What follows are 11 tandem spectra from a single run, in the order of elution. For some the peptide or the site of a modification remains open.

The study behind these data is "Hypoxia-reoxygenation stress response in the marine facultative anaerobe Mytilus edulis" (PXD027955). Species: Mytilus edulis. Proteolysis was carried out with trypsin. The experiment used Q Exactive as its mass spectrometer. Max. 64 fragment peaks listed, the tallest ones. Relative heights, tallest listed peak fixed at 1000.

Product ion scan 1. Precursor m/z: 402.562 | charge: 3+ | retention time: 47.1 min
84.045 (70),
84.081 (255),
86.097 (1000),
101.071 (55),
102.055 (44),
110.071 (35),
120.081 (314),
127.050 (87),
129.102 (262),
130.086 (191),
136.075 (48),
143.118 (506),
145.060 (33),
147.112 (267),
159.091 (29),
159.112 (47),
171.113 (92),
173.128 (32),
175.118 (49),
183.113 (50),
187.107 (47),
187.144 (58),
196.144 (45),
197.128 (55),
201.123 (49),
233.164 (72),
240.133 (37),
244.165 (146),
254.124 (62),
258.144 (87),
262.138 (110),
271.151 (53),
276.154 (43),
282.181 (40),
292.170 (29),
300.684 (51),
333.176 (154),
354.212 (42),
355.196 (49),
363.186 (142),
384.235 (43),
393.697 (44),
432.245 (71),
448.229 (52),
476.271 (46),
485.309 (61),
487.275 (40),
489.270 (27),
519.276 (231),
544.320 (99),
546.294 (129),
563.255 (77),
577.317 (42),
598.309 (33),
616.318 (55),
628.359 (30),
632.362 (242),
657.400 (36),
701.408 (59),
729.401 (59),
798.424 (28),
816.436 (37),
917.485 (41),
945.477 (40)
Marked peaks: y1 at 147.11 | y2 at 276.15 | y3 at 363.19 | y4 at 476.27 | y5 at 577.32 | y8++ at 489.27 | y9++ at 546.29 | b3 at 384.24 | b5 at 628.36 | b6 at 729.40 | y1-H2O at 129.10 | y1-NH3 at 130.09 | y2-H2O at 258.14 | a6 at 701.41 | immonium E-H2O at 84.05 | immonium K-NH3 at 84.08 | immonium L/I at 86.10 | immonium E at 102.06 | immonium F at 120.08
Peptide call: LNRPFTLSEK picked at isotope +1
Certainty: very strong
Explained intensity: 48% | Order not shown by the fragments: P4-F5

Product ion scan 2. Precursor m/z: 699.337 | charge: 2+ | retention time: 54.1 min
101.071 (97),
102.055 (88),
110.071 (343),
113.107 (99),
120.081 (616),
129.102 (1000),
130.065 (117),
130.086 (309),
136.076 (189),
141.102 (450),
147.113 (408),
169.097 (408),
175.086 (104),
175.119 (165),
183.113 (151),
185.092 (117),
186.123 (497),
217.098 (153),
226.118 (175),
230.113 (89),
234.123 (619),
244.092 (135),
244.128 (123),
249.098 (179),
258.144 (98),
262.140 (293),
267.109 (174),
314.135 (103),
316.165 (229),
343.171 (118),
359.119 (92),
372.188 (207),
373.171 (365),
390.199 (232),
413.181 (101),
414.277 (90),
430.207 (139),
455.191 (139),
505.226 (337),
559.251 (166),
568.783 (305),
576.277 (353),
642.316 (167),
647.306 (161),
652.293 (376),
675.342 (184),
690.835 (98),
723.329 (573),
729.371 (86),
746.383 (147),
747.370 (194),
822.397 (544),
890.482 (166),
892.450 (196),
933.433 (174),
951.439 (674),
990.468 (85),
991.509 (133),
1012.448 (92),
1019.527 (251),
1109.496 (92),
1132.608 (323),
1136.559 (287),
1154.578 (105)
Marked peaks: y1 at 147.11 | y2 at 262.14 | y3 at 390.20 | y4 at 505.23 | y5 at 652.29 | y6 at 723.33 | y7 at 822.40 | y8 at 951.44 | y10++ at 642.32 | b4 at 576.28 | b5 at 675.34 | b6 at 746.38 | y1-H2O at 129.10 | y1-NH3 at 130.09 | y2-H2O at 244.13 | y3-H2O at 372.19 | y3-NH3 at 373.17 | y8-H2O at 933.43 | b3-NH3 at 430.21 | b4-NH3 at 559.25 | b8-H2O at 990.47 | a2 at 234.12 | DQ internal at 244.09 | DQD internal at 359.12 | immonium Q at 101.07 | immonium E at 102.06 | immonium F at 120.08
Peptide call: NFK(+57.02)EVAFDQDK
Certainty: moderate

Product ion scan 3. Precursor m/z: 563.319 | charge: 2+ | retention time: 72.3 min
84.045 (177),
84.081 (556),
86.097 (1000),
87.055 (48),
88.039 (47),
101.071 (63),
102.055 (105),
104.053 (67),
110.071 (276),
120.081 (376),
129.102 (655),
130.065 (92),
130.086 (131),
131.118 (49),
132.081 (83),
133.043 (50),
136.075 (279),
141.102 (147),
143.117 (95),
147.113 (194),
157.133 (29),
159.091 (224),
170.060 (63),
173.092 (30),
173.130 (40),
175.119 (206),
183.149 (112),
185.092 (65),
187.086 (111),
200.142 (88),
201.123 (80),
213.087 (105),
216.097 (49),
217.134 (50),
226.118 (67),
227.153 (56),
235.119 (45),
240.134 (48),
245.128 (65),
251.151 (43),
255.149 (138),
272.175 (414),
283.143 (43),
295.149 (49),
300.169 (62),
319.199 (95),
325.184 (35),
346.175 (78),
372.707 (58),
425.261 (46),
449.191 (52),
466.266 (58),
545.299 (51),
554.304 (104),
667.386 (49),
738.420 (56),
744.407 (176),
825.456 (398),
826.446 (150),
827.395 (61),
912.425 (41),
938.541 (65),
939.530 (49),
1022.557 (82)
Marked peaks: y1 at 175.12 | y3 at 425.26 | y4 at 554.30 | y5 at 667.39 | y6 at 738.42 | y7 at 825.46 | y8 at 938.54 | b2 at 300.17 | y2-NH3 at 295.15 | a2 at 272.18 | immonium E-H2O at 84.05 | immonium L/I at 86.10 | immonium E at 102.06 | immonium H at 110.07 | immonium W at 159.09
Peptide call: WISAIELHR picked at isotope +1
Certainty: very strong
Explained intensity: 38% | Order not shown by the fragments: L7-H8

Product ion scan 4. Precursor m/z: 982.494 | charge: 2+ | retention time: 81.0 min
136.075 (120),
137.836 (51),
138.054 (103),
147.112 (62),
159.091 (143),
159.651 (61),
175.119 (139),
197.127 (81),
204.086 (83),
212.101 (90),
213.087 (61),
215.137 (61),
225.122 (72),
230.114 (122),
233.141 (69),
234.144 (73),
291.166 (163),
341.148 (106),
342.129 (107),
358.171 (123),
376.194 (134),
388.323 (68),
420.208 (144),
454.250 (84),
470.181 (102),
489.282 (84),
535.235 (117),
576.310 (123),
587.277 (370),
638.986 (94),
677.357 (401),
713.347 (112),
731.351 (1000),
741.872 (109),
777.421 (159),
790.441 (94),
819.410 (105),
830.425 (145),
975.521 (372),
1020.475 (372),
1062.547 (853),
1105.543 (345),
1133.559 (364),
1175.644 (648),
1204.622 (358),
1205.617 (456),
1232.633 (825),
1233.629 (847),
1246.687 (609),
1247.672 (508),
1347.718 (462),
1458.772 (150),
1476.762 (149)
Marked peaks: y1 at 147.11 | y2 at 234.14 | y3 at 291.17 | y4 at 420.21 | y5 at 535.24 | y7 at 731.35 | y8 at 830.43 | b5 at 587.28 | b10 at 1020.48 | b11 at 1133.56 | b12 at 1232.63 | y7-H2O at 713.35 | b12 isotope at 1233.63
Peptide call: VRESDGSFAAIVPVDEGSK picked at isotope +1
Certainty: strong
Explained intensity: 36% | Order not shown by the fragments: V1-D5, G6-A10, P13-V14

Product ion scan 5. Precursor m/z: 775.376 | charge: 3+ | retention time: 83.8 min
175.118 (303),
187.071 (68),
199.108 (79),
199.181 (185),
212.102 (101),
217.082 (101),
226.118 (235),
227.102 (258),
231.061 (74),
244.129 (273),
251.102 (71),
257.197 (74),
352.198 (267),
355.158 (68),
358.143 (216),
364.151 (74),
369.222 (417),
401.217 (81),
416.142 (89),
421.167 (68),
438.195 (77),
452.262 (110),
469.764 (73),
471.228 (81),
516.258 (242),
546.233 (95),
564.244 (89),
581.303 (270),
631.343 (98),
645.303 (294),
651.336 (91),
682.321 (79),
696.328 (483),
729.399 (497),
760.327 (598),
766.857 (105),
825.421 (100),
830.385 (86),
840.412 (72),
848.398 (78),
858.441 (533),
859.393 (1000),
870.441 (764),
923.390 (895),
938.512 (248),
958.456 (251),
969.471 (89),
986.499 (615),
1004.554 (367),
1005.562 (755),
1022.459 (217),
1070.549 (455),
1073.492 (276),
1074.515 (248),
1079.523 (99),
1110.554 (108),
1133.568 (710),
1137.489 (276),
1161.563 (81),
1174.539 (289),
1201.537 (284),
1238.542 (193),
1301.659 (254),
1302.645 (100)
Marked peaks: y1 at 175.12 | y3 at 369.22 | y4 at 516.26 | y5 at 645.30 | y6 at 760.33 | y7 at 923.39 | y8 at 1022.46 | y9 at 1137.49 | y10 at 1238.54 | b2 at 257.20 | b7 at 825.42 | b8 at 938.51 | b8++ at 469.76 | b11 at 1301.66 | b11++ at 651.34 | y3-NH3 at 352.20 | y4-CH4SO at 452.26 | y5-CH4SO at 581.30 | y6-CH4SO at 696.33 | y7-CH4SO at 859.39 | y8-CH4SO at 958.46 | y9-CH4SO at 1073.49 | y10-CH4SO at 1174.54 | PEM internal at 358.14 | FTD internal at 364.15 | PNPE internal at 438.20 | PEML internal at 471.23 | PNPEML internal at 682.32
Peptide call: KKPNPEMLFTDVYDEM(+15.99)PPR picked at isotope +1
Certainty: very strong
Explained intensity: 49% | Order not shown by the fragments: P3-M7

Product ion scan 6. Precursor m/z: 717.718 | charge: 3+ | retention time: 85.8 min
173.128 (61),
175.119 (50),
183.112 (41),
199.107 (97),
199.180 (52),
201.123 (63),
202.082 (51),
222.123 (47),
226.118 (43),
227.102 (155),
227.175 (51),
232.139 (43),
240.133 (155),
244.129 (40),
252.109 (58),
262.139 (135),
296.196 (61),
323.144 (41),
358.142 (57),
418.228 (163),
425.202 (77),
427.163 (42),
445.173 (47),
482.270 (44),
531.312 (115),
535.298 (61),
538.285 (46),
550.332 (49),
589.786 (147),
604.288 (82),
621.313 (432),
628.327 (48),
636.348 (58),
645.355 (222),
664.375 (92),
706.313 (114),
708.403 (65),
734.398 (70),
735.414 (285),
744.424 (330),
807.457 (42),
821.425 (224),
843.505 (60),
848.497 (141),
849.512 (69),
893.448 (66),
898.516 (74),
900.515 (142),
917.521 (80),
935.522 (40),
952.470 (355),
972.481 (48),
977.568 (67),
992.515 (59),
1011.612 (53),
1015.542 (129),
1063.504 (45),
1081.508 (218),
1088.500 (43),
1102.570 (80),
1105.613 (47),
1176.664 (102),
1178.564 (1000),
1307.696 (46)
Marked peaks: y2 at 262.14 | y4 at 418.23 | y5 at 531.31 | y6 at 645.36 | y7 at 744.42 | y9 at 900.52 | y10 at 1015.54 | y11 at 1102.57 | b2 at 201.12 | b5 at 550.33 | b6 at 664.38 | b7 at 735.41 | b8 at 848.50 | b9 at 935.52 | y2-H2O at 244.13 | y6-NH3 at 628.33 | b2-H2O at 183.11 | b3-H2O at 296.20 | b9-H2O at 917.52 | a2 at 173.13 | HNA internal at 323.14
Peptide call: VTLVHNAISNSN(+0.98)GVVNLGVDK
Certainty: very strong
Explained intensity: 33% | Order not shown by the fragments: V1-T2, L3-H5, G13-V14, G18-V19, D20-K21

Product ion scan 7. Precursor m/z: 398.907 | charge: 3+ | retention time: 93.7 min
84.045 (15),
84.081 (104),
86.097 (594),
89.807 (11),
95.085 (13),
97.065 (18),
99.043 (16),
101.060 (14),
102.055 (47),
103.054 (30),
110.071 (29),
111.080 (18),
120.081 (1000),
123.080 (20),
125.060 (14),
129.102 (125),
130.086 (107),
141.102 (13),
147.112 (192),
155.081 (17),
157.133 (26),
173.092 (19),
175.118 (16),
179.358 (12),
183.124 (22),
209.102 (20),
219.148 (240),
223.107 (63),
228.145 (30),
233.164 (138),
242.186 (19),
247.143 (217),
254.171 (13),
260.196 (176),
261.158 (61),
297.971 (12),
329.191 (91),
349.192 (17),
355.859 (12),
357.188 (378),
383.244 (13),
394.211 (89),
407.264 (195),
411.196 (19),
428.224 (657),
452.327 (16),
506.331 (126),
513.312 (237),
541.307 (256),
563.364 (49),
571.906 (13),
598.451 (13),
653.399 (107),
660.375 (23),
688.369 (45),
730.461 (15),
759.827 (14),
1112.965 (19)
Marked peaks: y1 at 147.11 | y2 at 260.20 | y3 at 407.26 | y4 at 506.33 | y5 at 653.40 | b2 at 228.15 | b3 at 357.19 | b4 at 428.22 | b5 at 541.31 | b6 at 688.37 | y1-H2O at 129.10 | y1-NH3 at 130.09 | y2-H2O at 242.19 | b4-NH3 at 411.20 | a3 at 329.19 | a5 at 513.31 | FV-CO internal at 219.15 | IF-CO internal at 233.16 | FV internal at 247.14 | IF internal at 261.16 | FVF internal at 394.21 | immonium E-H2O at 84.05 | immonium K-NH3 at 84.08 | immonium L/I at 86.10 | immonium E at 102.06 | immonium F at 120.08
Peptide call: RAEAIFVFLK picked at isotope +1
Certainty: very strong
Explained intensity: 89% | Order not shown by the fragments: R1-A2

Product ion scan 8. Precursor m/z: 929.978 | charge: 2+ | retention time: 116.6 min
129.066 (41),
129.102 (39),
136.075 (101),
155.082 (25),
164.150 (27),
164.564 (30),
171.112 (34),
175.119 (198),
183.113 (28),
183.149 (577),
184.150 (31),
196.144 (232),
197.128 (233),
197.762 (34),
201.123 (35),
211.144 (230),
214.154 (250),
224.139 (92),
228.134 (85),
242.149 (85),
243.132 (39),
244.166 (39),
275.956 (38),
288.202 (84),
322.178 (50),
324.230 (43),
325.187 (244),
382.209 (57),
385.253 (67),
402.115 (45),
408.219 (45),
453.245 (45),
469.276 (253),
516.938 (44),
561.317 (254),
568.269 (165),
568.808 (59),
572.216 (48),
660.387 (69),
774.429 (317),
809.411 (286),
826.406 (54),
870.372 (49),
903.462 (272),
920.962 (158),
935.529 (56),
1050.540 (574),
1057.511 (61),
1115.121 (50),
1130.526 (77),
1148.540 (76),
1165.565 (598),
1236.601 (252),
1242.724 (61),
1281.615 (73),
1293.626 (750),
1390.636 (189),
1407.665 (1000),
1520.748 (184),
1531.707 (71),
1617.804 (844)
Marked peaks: y1 at 175.12 | y8 at 903.46 | y11 at 1236.60 | y12 at 1293.63 | b2 at 242.15 | b2-H2O at 224.14 | a2 at 214.15 | p-NH3++ at 920.96
Peptide call: QLWHGFSVDALDSINR picked at isotope +1
Certainty: very weak

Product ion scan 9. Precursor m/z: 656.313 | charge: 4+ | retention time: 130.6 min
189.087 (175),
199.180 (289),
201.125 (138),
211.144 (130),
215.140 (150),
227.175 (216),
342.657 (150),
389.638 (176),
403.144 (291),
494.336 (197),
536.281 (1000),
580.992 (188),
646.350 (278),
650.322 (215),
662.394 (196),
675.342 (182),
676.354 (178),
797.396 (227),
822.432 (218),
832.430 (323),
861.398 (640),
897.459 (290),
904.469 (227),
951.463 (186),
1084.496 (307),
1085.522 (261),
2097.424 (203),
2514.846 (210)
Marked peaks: y4 at 536.28 | y5 at 650.32 | y6 at 797.40 | b4 at 403.14 | a2 at 189.09
Peptide call: DTGEITQDTDWHNIVVFNPYTR picked at isotope +1
Certainty: weak

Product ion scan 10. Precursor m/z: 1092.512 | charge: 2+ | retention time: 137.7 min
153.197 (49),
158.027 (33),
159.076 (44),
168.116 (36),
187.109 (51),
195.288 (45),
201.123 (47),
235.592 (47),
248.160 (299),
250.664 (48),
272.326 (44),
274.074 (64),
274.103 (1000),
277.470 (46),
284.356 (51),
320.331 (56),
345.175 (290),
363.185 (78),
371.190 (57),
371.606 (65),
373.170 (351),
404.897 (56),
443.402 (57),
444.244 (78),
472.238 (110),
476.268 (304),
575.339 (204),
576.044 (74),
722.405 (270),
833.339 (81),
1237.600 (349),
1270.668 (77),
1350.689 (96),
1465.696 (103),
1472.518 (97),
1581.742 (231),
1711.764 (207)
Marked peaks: y2 at 248.16 | y3 at 363.19 | y4 at 476.27 | y5 at 575.34 | y6 at 722.41 | y11 at 1237.60 | y12 at 1350.69 | y13 at 1465.70 | y15 at 1711.76 | b2 at 159.08 | b3 at 274.10 | b4 at 373.17 | b5 at 472.24 | b8 at 833.34 | y3-H2O at 345.18 | a5 at 444.24 | GDVV internal at 371.19
Peptide call: TGDVVMDDLGEDDVFVLDTK picked at isotope +1
Certainty: very strong
Explained intensity: 75% | Order not shown by the fragments: T1-G2, M6-D7, G10-V14, T19-K20

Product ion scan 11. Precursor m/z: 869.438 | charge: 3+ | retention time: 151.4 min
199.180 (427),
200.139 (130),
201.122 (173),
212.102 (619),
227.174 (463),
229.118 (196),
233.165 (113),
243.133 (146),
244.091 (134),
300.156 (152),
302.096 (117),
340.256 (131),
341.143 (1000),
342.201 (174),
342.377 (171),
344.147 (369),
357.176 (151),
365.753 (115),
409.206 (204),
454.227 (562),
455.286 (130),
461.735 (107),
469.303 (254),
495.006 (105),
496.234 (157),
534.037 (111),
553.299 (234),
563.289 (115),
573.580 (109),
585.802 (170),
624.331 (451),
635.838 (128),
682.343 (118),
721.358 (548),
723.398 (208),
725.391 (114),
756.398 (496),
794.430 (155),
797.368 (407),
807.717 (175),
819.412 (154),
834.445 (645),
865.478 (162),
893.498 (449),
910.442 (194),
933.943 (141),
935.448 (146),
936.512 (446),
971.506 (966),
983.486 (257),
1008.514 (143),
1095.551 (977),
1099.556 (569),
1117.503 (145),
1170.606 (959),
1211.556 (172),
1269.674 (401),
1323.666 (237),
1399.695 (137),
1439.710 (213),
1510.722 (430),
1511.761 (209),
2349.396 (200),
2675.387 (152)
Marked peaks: y4 at 496.23 | y5 at 624.33 | y6 at 723.40 | y8 at 893.50 | y9 at 1008.51 | y10 at 1095.55 | y12 at 1323.67 | y17++ at 933.94 | y18++ at 983.49 | b14 at 1510.72
Peptide call: SVPNEIVEDIADDISDGIVKDFSK picked at isotope +1
Certainty: strong
Explained intensity: 19% | Order not shown by the fragments: S1-I6, E8-D12, D13-I14, G17-I18, D21-K24